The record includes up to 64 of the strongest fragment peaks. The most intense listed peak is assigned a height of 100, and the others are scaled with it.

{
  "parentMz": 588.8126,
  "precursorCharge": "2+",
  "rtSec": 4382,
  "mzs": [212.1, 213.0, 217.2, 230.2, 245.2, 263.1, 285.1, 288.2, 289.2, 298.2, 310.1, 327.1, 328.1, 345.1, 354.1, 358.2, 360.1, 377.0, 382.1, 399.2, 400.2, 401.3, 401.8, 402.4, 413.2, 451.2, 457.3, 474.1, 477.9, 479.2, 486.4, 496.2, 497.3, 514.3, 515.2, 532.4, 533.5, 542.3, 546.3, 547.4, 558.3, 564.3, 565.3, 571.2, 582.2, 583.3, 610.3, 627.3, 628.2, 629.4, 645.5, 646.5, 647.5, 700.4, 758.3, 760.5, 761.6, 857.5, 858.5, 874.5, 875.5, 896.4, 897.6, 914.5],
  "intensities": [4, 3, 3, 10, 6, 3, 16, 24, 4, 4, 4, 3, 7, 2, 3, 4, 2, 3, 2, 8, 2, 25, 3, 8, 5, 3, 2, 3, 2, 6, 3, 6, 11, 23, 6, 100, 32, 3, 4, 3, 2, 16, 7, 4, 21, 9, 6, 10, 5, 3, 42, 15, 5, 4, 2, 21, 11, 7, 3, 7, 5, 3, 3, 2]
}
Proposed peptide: EM(+15.99)AAILDTALL, likely; else FLRDPMEIR, long shot
Precursor neutral mass: 1175.611 Da
Annotation under the best match: 532.4: y5 | 645.5: y6 +L | 760.5: b7 | 401.3: b4-18 | 914.5: b9-18 | 533.5: y5 iso1 | 646.5: y6 iso1 | 761.6: b7 iso1

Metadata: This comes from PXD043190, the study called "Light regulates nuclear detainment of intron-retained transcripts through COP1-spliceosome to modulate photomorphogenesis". The biological material was derived from Arabidopsis thaliana. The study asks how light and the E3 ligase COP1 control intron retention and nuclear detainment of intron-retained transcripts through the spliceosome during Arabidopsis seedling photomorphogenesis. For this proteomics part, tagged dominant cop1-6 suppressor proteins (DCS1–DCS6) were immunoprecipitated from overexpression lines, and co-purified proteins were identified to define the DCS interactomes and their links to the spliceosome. Sample details: genotype: DCS5 overexpression (YFP tag); treatment: immunoprecipitation bait DCS5 (YFP tag). Digestion enzyme: trypsin. Mass spectrometer: Orbitrap Fusion. Fragmentation method: HCD. Fragment m/z values are accurate only to about 0.5.